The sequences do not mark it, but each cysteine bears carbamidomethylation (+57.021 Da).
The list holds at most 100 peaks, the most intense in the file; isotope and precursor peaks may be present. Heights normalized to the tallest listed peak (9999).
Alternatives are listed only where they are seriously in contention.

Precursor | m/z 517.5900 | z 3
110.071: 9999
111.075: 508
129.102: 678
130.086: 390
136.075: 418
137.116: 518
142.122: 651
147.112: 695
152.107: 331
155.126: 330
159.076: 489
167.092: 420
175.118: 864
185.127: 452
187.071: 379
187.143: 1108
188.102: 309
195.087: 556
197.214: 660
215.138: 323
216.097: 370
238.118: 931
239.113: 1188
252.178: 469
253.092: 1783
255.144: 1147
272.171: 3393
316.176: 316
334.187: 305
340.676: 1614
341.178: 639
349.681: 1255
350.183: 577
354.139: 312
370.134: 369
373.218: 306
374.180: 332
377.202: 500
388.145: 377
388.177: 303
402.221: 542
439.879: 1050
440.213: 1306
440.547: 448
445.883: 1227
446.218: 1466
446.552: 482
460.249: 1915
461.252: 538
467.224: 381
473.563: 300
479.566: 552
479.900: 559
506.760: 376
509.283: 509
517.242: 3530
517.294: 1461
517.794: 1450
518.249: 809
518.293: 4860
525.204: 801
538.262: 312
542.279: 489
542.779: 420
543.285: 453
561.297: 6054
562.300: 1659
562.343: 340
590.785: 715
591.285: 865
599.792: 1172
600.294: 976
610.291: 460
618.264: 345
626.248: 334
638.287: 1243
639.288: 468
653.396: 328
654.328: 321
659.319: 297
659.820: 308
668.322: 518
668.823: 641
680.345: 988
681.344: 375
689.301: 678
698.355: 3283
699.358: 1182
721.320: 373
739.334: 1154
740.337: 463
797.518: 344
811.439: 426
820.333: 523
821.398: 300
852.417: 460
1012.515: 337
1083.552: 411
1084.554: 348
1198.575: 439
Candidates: {"LTHDASNIHTSTPR as its M+1 isotope": "90%"}
Modifications: none
Formula: C64H104N22O23
Calculated mass: 1548.7645 Da
Share of listed intensity explained: 64%
Bond coverage: 12 of 13
From protein: WD repeat-containing protein 47 (WDR47, O94967)
Protein positions: 531-544
Species: Homo sapiens
Observed mass: 1549.748 Da (M+1 peak)
Fragment ions:
y1: 175.12
y2: 272.17
y3: 373.22
y4: 460.25
y5: 561.30
y6: 698.36
y6++: 349.68
y7: 811.44
y9: 1012.52
y9++: 506.76
y10: 1083.55
y10++: 542.28
y11: 1198.58
y11++: 599.79
y12++: 668.32
y12+++: 445.88
y13+++: 479.57
b2: 215.14
b4: 467.22
b5: 538.26
b7: 739.33
b8: 852.42
y2-NH3: 255.14
y6-H2O: 680.35
y6-H2O++: 340.68
y11-H2O++: 590.79
y12-H2O++: 659.32
b3-H2O: 334.19
b7-H2O: 721.32
a2: 187.14
int. AS: 159.08
int. DA: 187.07
int. TH: 239.11
int. HD: 253.09
int. THD: 354.14
int. DASN: 388.15
imm(H): 110.07
imm(H) isotope: 111.08
y6-H2O++ isotope: 341.18
y6++ isotope: 350.18
y12+++ isotope: 446.22
y12+++ 2nd isotope: 446.55
y4 isotope: 461.25
y13+++ isotope: 479.90
y10++ isotope: 542.78
y10++ 2nd isotope: 543.29
y5 isotope: 562.30
y11-H2O++ isotope: 591.29
y11++ isotope: 600.29
y12-H2O++ isotope: 659.82
y12++ isotope: 668.82
y6-H2O isotope: 681.34
y6 isotope: 699.36
b7 isotope: 740.34
y10 isotope: 1084.55

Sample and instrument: Species of origin: Homo sapiens. Experimental condition: strain: HEK293; material: cells; extract: total proteome; method: SILAC labelling; fraction: 09. Protease: trypsin. Note that fragmentation was by HCD.